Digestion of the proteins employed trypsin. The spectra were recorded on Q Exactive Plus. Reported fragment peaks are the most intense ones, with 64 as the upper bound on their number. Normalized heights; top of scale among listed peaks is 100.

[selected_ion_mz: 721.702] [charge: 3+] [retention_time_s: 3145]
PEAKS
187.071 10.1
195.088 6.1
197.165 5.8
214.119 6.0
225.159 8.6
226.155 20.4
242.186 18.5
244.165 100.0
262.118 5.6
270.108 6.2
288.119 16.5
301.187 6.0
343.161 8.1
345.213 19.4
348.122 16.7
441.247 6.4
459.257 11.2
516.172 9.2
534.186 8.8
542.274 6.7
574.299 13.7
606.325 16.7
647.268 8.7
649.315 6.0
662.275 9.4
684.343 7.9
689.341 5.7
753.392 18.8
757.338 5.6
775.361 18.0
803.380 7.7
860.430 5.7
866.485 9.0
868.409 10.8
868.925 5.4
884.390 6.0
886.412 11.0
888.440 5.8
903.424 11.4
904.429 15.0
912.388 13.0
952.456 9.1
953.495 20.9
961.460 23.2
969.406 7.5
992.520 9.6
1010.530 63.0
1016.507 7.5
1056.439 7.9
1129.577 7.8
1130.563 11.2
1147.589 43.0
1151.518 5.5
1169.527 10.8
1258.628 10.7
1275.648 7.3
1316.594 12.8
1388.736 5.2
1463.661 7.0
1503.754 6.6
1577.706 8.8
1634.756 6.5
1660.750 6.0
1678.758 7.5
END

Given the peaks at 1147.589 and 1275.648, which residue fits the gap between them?
The gap amounts to 128.059; the matching residue is glutamine (Q) at residue mass 128.059.

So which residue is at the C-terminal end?
K, that is, lysine.

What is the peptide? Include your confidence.
LKGETMDLQHGSLFFNTPK
Estimated confidence: confident

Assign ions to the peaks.
mz,ion
244.165,y2 +PK
345.213,y3 +T
459.257,y4 +N
606.325,y5 +F
753.392,y6 +F
866.485,y7 +L
1010.530,y9 +GS
1147.589,y10 +H
574.299,y10^2
1275.648,y11 +Q
1388.736,y12 +L
1503.754,y13 +D
961.460,y17^2
242.186,b2 +LK
775.361,b7
1016.507,b9 +LQ
649.315,b12^2 +HGS
226.155,y2-H2O
441.247,y4-H2O
992.520,y9-H2O
1129.577,y10-H2O
1130.563,y10-NH3
1258.628,y11-NH3
952.456,y17-H2O^2
225.159,b2-NH3
187.071,GE internal
195.088,HG internal
262.118,FN internal
270.108,GET-H2O internal
288.119,GET internal
348.122,TMD internal